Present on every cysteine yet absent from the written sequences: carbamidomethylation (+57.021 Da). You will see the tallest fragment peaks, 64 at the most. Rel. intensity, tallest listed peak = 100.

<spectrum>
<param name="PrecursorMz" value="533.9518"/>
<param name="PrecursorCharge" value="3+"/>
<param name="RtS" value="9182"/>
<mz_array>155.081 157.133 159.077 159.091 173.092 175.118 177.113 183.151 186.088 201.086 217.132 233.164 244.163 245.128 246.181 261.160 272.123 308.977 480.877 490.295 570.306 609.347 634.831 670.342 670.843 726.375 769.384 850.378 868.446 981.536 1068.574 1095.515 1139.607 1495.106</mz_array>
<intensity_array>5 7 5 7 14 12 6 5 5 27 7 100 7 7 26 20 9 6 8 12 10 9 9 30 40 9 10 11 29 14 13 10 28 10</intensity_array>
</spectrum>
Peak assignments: 246.18 [y2+], 769.38 [y6+], 868.45 [y7+], 981.54 [y8+], 1068.57 [y9+], 1139.61 [y10+], 570.31 [y10++], 634.83 [y11++], 670.34 [y12++], 261.16 [b2+], 233.16 [a2+], 159.08 [int. AS], 173.09 [int. AE-CO], 201.09 [int. AE], 217.13 [int. PF-CO], 245.13 [int. PF], 272.12 [int. AEA], 670.84 [y12++ 13C]
Assignment: FLAEASLVEQPFVK, carrying a sodium ion in place of a proton (+21.982 Da) at an undetermined site [0.90]
Organism: Pseudomonas aeruginosa

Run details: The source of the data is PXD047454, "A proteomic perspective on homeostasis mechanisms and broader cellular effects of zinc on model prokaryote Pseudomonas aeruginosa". Organism of origin: Pseudomonas aeruginosa PAO1. Experimental condition: material: cells; medium: M9 minimal medium; time: 16 h (mid-log phase). The proteins underwent trypsin digestion. The mass spectrometer was Q Exactive.